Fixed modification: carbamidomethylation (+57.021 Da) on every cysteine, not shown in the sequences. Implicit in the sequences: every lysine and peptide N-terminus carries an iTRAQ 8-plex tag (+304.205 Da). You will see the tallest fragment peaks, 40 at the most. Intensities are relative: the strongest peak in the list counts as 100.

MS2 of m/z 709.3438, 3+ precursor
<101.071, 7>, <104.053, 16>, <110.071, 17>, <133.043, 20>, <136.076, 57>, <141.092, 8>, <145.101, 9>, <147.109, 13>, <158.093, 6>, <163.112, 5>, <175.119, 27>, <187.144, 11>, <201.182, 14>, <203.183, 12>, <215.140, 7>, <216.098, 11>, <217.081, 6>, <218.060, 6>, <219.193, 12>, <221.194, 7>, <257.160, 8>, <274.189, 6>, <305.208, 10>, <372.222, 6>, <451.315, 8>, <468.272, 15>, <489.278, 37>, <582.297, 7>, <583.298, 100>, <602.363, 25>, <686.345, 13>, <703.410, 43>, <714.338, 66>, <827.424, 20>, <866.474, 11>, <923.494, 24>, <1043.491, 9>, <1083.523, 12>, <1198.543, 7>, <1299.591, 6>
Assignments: y1 175.119, y2 274.189, y4 489.278, y5 602.363, y6 703.410, y7 866.474, y8 923.494, y9 1083.523, y10 1198.543, y11 1299.591, b1 468.272, b2 583.298, b3 714.338, b4 827.424, b6 1043.491, y1-NH3 158.093, y2-NH3 257.160, a3 686.345, int(IT-CO) 187.144, int(IT) 215.140, int(SQ) 216.098, int(TD) 217.081, int(CG) 218.060, imm. Q 101.071, imm. M 104.053, imm. C(cam) 133.043, imm. Y 136.076
Ranking:
1. YDMITDCGYTISQVR - 0.99
Error: -1.5 ppm
Intensity explained: 82%
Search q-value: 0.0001
Precursor neutral mass: 2125.010 Da
Residues the ladder does not order: S12-Q13

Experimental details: The sample was sourced from Capra hircus. The digestion used trypsin. Measured on Q Exactive HF.